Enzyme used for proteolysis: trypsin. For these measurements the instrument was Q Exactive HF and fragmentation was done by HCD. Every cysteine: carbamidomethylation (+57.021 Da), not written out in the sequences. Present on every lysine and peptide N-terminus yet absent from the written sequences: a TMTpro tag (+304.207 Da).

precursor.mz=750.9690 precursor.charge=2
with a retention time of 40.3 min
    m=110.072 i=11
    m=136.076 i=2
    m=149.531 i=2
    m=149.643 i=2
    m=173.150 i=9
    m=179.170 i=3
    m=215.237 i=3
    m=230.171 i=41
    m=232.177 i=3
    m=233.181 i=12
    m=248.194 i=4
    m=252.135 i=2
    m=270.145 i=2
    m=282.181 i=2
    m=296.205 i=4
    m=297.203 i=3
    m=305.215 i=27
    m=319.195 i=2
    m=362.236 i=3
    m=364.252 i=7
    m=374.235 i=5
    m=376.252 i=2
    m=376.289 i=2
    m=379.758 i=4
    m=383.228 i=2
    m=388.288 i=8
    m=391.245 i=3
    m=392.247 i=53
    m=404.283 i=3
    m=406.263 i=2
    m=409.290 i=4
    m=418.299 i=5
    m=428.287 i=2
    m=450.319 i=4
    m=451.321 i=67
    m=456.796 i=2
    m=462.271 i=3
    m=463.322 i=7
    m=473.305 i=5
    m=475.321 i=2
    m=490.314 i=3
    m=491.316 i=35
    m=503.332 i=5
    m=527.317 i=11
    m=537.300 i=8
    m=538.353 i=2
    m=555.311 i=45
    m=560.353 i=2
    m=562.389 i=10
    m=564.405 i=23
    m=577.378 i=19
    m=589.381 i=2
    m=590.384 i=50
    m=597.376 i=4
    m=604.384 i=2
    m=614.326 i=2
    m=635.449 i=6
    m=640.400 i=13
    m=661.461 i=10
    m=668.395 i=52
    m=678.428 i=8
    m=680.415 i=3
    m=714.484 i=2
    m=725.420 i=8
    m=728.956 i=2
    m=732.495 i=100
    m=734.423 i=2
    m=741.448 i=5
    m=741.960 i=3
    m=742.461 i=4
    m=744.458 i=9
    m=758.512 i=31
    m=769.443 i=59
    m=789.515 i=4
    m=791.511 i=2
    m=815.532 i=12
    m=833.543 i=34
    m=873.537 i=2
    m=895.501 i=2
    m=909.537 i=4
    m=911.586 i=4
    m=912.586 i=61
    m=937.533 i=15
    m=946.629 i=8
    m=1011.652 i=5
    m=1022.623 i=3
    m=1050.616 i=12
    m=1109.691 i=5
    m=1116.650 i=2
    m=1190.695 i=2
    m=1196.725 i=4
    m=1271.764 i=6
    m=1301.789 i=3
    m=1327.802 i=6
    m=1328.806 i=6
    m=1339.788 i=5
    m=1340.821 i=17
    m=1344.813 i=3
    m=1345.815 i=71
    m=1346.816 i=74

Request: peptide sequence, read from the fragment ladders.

Neutral mass 1499.923 Da (precursor m/z 750.9690, 2+).

y ladder, starting at 19.018 for water plus a proton, read from the C-terminus:
y1 451.321: +432.303 = K(+304.21)
y2 564.405: +113.084 = L/I
y3 635.449: +71.044 = A
y4 732.495: +97.046 = P
y5 833.543: +101.048 = T
y6 946.629: +113.086 = L/I
y7 1109.691: +163.062 = Y
What is left from the last y ion to MH+: 391.24 = S with the terminal +304.21

Here is the b series, read from the N-terminus and starting from a proton (1.007):
b1 392.247: +391.240 = S with the terminal +304.21
b2 555.311: +163.064 = Y
b3 668.395: +113.084 = L/I
b4 769.443: +101.048 = T
b6 937.533: +168.090 = a gap that fits A + P (order open)
b7 1050.616: +113.083 = L/I
Gap between the last b ion and the whole peptide (MH+, less water): 432.30 = K(+304.21)

The matching sequence is SYITPALK, which has a calculated mass of 1499.921 Da. Caveat: nothing in these steps tells L from I.

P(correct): 99%
Fragment assignments: 136.08 is immonium Y | 252.14 is internal-TPA-H2O | 270.15 is internal-TPA | 282.18 is internal-PAL | 305.22 is cleaved tag | 364.25 is a1 | 383.23 is internal-ITPA | 392.25 is b1 | 451.32 is y1 | 527.32 is a2 | 537.30 is b2-H2O | 555.31 is b2 | 564.41 is y2 | 635.45 is y3 | 640.40 is a3 | 668.40 is b3 | 714.48 is y4-H2O | 732.50 is y4 | 741.45 is a4 | 741.96 is parent-H2O²⁺ | 742.46 is parent-NH3²⁺ | 769.44 is b4 | 815.53 is y5-H2O | 833.54 is y5 | 909.54 is a6 | 937.53 is b6 | 946.63 is y6 | 1022.62 is a7 | 1050.62 is b7 | 1109.69 is y7